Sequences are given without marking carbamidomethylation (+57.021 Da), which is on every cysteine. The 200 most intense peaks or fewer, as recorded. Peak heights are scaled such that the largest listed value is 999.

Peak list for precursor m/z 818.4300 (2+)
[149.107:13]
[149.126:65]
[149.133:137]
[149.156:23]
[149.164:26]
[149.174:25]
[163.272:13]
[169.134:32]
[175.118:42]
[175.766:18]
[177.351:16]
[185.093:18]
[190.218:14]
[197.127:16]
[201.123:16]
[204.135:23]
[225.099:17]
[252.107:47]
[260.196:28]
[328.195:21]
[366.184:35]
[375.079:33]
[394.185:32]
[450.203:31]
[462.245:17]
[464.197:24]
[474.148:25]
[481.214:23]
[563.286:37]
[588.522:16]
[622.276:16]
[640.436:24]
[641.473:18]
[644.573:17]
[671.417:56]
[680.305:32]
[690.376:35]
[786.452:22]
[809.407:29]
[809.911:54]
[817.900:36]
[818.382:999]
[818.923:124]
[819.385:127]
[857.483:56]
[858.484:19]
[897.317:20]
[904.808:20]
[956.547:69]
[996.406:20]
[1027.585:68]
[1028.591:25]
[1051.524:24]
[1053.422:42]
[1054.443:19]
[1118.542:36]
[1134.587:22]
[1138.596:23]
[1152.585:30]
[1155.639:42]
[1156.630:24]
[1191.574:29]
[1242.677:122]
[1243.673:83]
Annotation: y1 at 175.118 | a4 at 366.184 | b4 at 394.185 | b5 at 481.214 | y6 at 671.417 | b7 at 680.305 | y13^2 at 690.376 | y7 at 786.452 | precursor-NH3^2 at 809.911 | y8 at 857.483 | y8 M+1 at 858.484 | y9 at 956.547 | y10 at 1027.585 | y10 M+1 at 1028.591 | y11 at 1155.639 | y12 at 1242.677 | y12 M+1 at 1243.673
Interpretation: AGQHSQAVADLQAALR [firm, 99%]
PTMs: none | Formula: C68H114N24O23 | Bonds covered: 9 of 15 | Order taken from the database: A1-Q3, L11-L15

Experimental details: Sample species: Homo sapiens. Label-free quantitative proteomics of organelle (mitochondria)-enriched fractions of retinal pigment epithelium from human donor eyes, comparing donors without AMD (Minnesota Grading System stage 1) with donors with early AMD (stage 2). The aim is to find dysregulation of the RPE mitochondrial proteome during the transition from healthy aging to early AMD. The sample: material: retinal pigment epithelium, organelle-enriched fraction; clinical group: early AMD (Minnesota Grading System stage 2). Proteins were subjected to digestion with trypsin. Acquired on Orbitrap Fusion Lumos.